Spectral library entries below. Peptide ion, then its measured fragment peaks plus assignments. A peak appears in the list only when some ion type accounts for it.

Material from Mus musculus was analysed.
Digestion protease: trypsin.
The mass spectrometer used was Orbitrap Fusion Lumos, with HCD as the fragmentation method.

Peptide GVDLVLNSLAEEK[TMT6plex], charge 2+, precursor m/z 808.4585
157.097 19 b2
173.128 3 int. SL-CO
183.113 3 int. SL-H2O
185.165 10 int. LV-CO
201.123 19 int. SL
202.082 4 int. NS
213.160 9 int. LV
228.134 5 int. LN
229.118 20 int. DL
230.170 39 tag ion
272.124 100 b3
297.156 5 int. LNS-H2O
315.166 7 int. LNS
328.187 13 int. VDL
357.213 26 a4
367.198 5 b4-H2O
376.276 56 y1
385.208 43 b4
456.282 9 a5
484.276 12 b5
487.308 5 y2-H2O
505.318 50 y2
616.350 9 y3-H2O
634.361 54 y3
687.388 4 y4-H2O
705.398 94 y4
818.482 40 y5
887.503 8 y6-H2O
905.513 53 y6
1001.545 9 y7-H2O
1002.530 16 y7-NH3
1019.556 70 y7
1114.629 7 y8-H2O
1115.614 13 y8-NH3
1132.640 77 y8
1214.681 5 y9-NH3
1231.709 13 y9
Est. probability: 99%

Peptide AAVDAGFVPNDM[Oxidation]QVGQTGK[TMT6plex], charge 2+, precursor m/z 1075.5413
120.081 8 F immonium
230.170 10 tag ion
244.092 9 int. DAG
276.134 10 int. AGF
286.140 7 int. AVD
327.130 11 int. PND
344.197 4 int. FVP
357.177 7 b4
375.202 4 int. AGFV
376.275 8 y1
391.161 7 int. DAGF
433.297 22 y2
474.165 6 int. PNDM[Oxidation]
485.235 7 b6
534.345 28 y3
602.224 8 int. PNDM[Oxidation]Q
604.309 4 a7
614.293 5 b7-H2O
632.303 8 b7
645.376 4 y4-NH3
662.403 10 y4
701.292 5 int. PNDM[Oxidation]QV
702.398 4 y5-NH3
710.359 4 y11^2
719.425 74 y5
818.493 30 y6
929.525 8 y7-NH3
946.551 11 y7
1029.588 19 y8-CH4SO
1093.586 5 y8
1144.616 11 y9-CH4SO
1258.659 9 y10-CH4SO
1355.711 100 y11-CH4SO
1419.709 25 y11
1454.779 8 y12-CH4SO
Est. probability: 99%

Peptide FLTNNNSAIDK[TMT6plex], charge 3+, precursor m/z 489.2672
120.081 45 F immonium
187.144 6 int. LT-CO
201.123 4 int. ID-CO
215.139 5 int. LT
216.098 7 int. TN
229.093 5 int. NN
229.118 3 int. ID
230.170 38 tag ion
233.165 28 a2
261.160 11 b2
330.141 3 int. TNN
344.197 3 b3-H2O
362.207 4 b3
376.276 100 y1
491.303 94 y2
604.386 41 y3
675.423 10 y4
Est. probability: 99%